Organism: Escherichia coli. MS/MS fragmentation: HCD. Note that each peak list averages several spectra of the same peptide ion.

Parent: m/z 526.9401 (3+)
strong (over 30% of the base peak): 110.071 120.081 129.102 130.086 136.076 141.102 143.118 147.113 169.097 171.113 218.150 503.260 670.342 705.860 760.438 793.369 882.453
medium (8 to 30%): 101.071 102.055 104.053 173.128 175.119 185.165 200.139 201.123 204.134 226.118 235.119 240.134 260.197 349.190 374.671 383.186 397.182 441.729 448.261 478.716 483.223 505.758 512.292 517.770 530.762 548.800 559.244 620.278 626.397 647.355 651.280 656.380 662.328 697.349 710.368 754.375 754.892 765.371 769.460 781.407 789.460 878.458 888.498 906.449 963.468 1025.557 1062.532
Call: APAGGEAHQLAQVMAK
Estimated confidence: confident, 99%
Close rivals: -
Chemical formula: C67H111N21O21S | Calculated mass: 1577.7984 Da | Taxon: Escherichia coli | Stretches of unproven order: G4-E6, A11-Q12
Fragment assignments: 147.113 (y1), 218.150 (y2), 349.190 (y3), 448.261 (y4), 647.355 (y6), 760.438 (y7), 888.498 (y8), 1025.557 (y9), 548.800 (y10++), 670.342 (y13++), 705.860 (y14++), 503.260 (y15+++), 169.097 (b2), 240.134 (b3), 483.223 (b6), 129.102 (y1-H2O), 130.086 (y1-NH3), 200.139 (y2-H2O), 201.123 (y2-NH3), 697.349 (y14-NH3++), 141.102 (a2), 226.118 (PAG internal), 101.071 (Q immonium), 102.055 (E immonium), 104.053 (M immonium), 110.071 (H immonium)